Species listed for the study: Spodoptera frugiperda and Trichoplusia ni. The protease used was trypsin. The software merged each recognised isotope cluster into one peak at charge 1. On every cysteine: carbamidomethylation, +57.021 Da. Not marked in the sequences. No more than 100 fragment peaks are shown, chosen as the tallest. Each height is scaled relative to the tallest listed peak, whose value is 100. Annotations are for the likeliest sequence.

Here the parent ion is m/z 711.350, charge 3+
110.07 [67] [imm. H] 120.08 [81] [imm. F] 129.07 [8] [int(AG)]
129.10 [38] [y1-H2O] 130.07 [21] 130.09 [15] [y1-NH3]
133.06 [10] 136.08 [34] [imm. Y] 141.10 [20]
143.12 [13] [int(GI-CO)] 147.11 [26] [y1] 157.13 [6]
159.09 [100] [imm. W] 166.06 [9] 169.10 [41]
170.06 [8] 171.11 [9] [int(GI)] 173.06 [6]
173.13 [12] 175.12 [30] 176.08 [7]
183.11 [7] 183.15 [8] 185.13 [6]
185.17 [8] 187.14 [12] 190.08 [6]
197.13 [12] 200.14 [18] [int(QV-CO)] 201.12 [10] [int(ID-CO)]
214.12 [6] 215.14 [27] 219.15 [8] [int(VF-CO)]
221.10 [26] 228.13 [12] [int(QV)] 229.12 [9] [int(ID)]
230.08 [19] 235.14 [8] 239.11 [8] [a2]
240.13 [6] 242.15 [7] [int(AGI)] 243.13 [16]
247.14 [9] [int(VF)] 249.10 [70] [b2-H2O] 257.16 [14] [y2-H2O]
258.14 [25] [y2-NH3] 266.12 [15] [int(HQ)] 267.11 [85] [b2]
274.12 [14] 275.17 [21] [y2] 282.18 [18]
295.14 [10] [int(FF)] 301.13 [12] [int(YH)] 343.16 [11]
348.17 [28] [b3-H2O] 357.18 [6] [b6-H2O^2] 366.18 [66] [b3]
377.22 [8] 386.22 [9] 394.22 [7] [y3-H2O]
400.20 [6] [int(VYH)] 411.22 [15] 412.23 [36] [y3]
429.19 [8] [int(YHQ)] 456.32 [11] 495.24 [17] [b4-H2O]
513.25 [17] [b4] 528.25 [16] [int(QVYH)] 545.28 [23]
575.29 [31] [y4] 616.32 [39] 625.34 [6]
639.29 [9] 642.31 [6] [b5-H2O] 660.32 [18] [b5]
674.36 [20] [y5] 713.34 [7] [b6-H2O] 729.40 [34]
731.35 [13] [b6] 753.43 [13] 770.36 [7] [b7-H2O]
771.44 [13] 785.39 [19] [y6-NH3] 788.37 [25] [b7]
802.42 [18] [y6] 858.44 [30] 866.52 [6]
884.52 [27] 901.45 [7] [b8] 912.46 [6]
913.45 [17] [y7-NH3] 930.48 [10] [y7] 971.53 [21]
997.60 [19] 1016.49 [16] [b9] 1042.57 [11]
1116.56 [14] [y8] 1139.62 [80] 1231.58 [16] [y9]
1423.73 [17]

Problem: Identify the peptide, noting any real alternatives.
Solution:
1. EHVFFAGIDWQQVYHQK	high